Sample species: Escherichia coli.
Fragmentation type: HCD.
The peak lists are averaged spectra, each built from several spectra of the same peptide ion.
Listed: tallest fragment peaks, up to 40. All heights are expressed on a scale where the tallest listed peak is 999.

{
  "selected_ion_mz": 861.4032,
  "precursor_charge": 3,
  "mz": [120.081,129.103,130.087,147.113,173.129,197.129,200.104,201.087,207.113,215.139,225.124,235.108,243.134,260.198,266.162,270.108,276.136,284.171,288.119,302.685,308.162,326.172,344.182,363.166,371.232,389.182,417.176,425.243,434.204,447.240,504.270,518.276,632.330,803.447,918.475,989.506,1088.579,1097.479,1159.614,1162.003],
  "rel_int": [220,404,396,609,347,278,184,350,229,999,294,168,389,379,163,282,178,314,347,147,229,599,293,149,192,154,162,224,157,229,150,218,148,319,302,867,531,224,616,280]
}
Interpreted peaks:
y1 +K	147.113
y2 +I	260.198
y4 +DE	504.270
y5 +Q	632.330
b2 +EL	243.134
b3 +T	344.182
y1-H2O	129.103
y1-NH3	130.087
y3-H2O	371.232
b2-H2O	225.124
b3-H2O	326.172
b4-H2O	425.243
a2	215.139
internal QA	200.104
Peptide candidates:
1) ELTVQASTGTNSD[Carboxy]SDLSSIQDEIK: 90%
Mods: carboxylation on D13; Theoretical neutral mass: 2581.1879 Da; Explained intensity: 41%; Backbone bonds with an ion: 6 of 23